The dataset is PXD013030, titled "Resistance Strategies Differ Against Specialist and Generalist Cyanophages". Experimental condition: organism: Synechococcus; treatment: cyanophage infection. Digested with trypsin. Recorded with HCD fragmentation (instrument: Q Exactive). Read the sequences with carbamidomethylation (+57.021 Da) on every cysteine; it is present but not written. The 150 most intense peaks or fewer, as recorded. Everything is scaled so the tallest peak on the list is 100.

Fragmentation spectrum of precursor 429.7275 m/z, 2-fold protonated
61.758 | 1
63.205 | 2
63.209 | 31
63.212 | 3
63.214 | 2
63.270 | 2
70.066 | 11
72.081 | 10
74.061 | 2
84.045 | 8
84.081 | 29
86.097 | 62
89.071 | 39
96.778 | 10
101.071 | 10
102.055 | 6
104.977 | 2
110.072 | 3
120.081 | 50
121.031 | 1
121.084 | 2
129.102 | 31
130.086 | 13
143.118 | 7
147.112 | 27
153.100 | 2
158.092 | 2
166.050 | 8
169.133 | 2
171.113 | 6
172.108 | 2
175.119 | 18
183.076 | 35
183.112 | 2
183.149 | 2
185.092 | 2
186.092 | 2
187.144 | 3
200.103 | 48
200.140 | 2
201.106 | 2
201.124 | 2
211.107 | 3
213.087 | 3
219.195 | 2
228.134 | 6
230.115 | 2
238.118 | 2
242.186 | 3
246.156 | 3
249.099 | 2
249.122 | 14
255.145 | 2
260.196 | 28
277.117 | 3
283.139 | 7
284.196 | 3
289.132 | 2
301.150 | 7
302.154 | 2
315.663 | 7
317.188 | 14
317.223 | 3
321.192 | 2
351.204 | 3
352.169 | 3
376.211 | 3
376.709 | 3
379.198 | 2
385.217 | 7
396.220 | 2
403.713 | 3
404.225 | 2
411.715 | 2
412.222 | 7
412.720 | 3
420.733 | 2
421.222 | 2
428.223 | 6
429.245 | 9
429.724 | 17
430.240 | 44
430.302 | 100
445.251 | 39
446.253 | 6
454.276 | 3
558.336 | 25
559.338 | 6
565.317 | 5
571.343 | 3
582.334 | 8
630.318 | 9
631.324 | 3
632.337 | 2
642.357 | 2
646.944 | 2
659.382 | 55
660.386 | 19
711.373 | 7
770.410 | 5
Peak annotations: 84.045 (imm(E-H2O)); 84.081 (imm(K-NH3)); 86.097 (imm(L/I)); 101.071 (imm(Q)); 102.055 (imm(E)); 110.072 (imm(H)); 120.081 (imm(F)); 121.084 (imm(F) isotope); 129.102 (y1-H2O); 130.086 (y1-NH3); 147.112 (y1); 242.186 (y2-H2O); 249.122 (a2); 260.196 (y2); 277.117 (b2); 429.724 (parent^2); 454.276 (y4); 582.334 (y5); 711.373 (y6)
Likeliest peptide: FEQHGIK
Reliability: secure
Chemical formula: C39H59N11O11
Bonds covered: 5 of 6
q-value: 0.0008
Neutral mass: 857.440 Da
Residues whose order the peaks leave open: H4-G5